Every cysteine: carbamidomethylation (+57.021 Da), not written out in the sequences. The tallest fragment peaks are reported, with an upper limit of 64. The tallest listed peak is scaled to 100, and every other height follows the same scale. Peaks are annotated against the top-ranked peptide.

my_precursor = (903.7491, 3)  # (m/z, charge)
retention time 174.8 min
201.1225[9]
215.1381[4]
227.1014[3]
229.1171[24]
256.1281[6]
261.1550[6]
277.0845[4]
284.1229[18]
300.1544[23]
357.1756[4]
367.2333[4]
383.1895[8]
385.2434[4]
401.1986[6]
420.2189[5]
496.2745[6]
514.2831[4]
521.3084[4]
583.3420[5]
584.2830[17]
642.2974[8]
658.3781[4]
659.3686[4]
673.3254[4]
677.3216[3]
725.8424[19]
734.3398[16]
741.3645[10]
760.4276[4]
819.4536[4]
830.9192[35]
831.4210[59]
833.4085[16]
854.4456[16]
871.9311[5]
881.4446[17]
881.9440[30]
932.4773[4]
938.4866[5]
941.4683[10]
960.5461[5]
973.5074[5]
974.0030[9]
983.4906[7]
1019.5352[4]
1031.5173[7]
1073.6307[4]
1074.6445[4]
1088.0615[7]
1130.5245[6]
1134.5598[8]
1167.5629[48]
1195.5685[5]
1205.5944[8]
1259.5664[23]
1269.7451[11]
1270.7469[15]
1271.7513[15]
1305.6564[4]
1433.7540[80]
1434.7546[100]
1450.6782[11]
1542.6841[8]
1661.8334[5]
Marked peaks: 261.1550 [y2 +NK], 521.3084 [y4 +FI], 941.4683 [y8], 1167.5629 [y10 +PE], 584.2830 [y10^2], 677.3216 [y12^2 +GE], 1450.6782 [y13 +P], 725.8424 [y13^2], 642.2974 [b6], 741.3645 [b7 +V], 854.4456 [b8 +I], 983.4906 [b9 +E], 1130.5245 [b10 +M(ox)], 1259.5664 [b11 +E], 1542.6841 [b14 +PGE], 1195.5685 [b11-CH4SO], 284.1229 [internal-EPG]
Shortlist: {"GQYGHVVIEM(ox)EPGEPESGFEFINK": "90%"}
Modifications: oxidation on M10
Precursor mass error: -6.4 ppm
Intensity explained: 26%
Bonds covered: 11 of 23
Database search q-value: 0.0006

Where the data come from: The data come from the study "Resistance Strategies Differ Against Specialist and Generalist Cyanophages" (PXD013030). Sample details: organism: Synechococcus; treatment: cyanophage infection. The peptides result from digestion with trypsin. Fragment spectra were generated by HCD and measured on Q Exactive.